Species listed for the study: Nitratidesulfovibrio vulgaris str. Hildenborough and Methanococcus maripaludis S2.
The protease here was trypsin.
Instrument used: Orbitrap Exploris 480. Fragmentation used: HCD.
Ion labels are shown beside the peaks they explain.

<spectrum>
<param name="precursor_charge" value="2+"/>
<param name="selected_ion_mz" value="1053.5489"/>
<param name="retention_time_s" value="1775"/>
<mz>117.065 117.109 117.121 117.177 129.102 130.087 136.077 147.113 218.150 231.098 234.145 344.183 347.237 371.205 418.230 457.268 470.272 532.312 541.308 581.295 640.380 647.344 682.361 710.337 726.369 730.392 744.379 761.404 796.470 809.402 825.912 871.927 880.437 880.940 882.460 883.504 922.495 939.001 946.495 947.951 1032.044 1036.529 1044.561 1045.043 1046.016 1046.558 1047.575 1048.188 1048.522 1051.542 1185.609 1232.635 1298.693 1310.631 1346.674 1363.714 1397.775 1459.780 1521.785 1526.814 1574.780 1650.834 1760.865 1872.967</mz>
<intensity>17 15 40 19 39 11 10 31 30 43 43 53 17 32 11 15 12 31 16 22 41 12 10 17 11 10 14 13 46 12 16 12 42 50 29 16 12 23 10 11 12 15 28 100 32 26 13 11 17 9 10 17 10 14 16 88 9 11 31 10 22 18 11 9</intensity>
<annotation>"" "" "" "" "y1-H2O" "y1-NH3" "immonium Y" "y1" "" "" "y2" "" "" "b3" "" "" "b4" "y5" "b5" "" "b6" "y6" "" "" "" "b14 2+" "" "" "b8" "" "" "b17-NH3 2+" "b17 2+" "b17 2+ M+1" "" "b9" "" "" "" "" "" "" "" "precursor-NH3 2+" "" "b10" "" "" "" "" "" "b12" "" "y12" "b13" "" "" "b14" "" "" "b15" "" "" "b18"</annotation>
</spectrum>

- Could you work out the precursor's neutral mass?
  In daltons, 2105.083, from (m/z − 1.00728) × 2.

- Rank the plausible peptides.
  1) RVDVAVGVSYGENLDNALSK - 99%
Probable second peptide in the scan: TEILEGTPSKEIVEYAEAK, 2+, precursor 1054.05. Ions: y2 218.150, b2 231.098, b3 344.183, y4 418.230, b4 457.268, y5 581.295, y6 710.337, b7 744.379, y7 809.402, y8 922.495, b11 1185.609, b12 1298.693, y12 1363.714, y14 1521.785, y15 1650.834